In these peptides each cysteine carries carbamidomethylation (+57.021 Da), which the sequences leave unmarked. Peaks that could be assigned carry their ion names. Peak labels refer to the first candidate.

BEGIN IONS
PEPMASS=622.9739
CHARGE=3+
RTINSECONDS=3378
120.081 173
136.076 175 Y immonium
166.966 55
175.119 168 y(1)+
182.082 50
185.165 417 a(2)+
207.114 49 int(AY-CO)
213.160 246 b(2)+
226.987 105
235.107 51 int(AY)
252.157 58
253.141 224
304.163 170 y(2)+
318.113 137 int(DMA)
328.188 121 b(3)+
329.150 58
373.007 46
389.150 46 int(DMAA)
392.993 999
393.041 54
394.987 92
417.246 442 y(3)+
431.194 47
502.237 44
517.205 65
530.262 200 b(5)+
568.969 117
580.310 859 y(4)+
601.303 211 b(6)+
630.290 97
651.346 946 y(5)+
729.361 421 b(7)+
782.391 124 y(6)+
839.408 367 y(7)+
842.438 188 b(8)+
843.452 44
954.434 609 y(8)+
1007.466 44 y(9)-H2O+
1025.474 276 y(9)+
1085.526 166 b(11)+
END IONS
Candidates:
1. LVDMAAQIADGMAYIER [near certain, 99%]
Modified residues: none | Calculated mass: 1865.9016 Da | Precursor error: -0.9 ppm | Share of listed intensity explained: 73% | Bonds covered: 14 of 16 | Source protein: Tyrosine-protein kinase Yes (YES1, P07947) | Residues: 373-389 | Taxon: Homo sapiens | Measured neutral mass: 1865.900 Da

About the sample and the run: The specimen is from Homo sapiens. Acquired with HCD fragmentation.